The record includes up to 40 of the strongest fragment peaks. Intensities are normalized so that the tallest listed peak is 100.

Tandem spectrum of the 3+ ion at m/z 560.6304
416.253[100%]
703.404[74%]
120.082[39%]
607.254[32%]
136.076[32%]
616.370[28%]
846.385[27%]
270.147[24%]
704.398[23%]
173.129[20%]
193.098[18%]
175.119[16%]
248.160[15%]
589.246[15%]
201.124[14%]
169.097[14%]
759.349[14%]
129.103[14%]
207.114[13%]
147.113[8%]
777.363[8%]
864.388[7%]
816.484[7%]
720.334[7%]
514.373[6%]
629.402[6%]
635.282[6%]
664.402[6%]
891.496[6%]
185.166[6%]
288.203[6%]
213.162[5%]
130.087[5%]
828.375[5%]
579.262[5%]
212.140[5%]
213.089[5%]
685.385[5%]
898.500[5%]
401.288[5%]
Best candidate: TPM(ox)GGFLGSLSSLPATK
Estimated confidence: 99%
Error: +5.6 ppm
Cleavages seen: 9 of 16
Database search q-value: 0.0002
Measured neutral mass: 1678.869 Da
What each peak is: 120.082 (immonium F) | 129.103 (y1-H2O) | 130.087 (y1-NH3) | 147.113 (y1) | 169.097 (internal PA) | 173.129 (internal SL-CO) | 201.124 (internal SL) | 248.160 (y2) | 270.147 (internal PAT) | 416.253 (y4) | 579.262 (a6) | 589.246 (b6-H2O) | 607.254 (b6) | 616.370 (y6) | 685.385 (y7-H2O) | 703.404 (y7) | 720.334 (b7) | 759.349 (b8-H2O) | 777.363 (b8) | 816.484 (y8) | 846.385 (b9-H2O) | 864.388 (b9)

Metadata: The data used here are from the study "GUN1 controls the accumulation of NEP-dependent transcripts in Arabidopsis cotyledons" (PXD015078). Sampled organism(s): Arabidopsis thaliana. Digested with trypsin. Instrument = Q Exactive.